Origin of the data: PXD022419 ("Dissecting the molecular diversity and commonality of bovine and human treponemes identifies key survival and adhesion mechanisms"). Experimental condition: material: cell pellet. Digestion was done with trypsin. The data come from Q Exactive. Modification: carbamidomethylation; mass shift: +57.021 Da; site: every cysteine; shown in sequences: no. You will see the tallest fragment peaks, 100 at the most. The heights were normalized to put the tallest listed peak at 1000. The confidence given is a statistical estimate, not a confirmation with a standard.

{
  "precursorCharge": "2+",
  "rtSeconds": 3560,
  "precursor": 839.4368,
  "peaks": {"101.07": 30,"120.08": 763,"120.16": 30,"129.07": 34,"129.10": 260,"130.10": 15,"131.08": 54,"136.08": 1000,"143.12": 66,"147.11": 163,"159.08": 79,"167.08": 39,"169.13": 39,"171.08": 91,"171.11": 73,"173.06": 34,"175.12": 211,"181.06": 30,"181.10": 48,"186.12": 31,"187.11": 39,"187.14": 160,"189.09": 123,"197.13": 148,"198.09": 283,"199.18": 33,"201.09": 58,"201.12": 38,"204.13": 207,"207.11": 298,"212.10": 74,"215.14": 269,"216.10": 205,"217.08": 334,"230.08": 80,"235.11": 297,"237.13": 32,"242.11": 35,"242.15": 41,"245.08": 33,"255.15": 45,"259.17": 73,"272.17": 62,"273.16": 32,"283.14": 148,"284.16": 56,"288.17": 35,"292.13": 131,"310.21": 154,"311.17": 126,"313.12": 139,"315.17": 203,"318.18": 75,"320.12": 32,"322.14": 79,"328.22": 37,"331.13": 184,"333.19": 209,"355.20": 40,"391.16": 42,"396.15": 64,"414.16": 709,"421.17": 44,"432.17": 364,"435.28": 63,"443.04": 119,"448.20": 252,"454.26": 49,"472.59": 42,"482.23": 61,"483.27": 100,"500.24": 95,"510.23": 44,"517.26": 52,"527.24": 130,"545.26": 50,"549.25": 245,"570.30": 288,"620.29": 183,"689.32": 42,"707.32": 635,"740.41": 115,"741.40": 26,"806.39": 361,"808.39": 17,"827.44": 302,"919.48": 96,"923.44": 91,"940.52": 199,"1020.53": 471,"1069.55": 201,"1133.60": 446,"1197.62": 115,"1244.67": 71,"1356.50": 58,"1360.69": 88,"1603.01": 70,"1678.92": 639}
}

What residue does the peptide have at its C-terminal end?
Residue: lysine (K).

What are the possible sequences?
TDNTIITLVSATDEGK
Confidence: 99%
Competing matches: none found

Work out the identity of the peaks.
y1-H2O+ = 129.10 | y1+ = 147.11 | y2-H2O+ = 186.12 | y2-NH3+ = 187.11 | a2+ = 189.09 | y2+ = 204.13 | b2+ = 217.08 | internal-TII-H2O = 310.21 | b3-H2O+ = 313.12 | y3-H2O+ = 315.17 | internal-TII = 328.22 | b3+ = 331.13 | b4-H2O+ = 414.16 | b4+ = 432.17 | y4+ = 448.20 | a5+ = 517.26 | b5-H2O+ = 527.24 | b5+ = 545.26 | y5+ = 549.25 | y6+ = 620.29 | y7+ = 707.32 | y8+ = 806.39 | y9+ = 919.48 | y10+ = 1020.53 | y11+ = 1133.60

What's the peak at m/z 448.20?
Identity of m/z 448.20: y4+ - the last 4 residues (DEGK), charge 1+.

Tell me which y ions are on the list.
y1, y2, y4, y5, y6, y7, y8, y9, y10 and y11.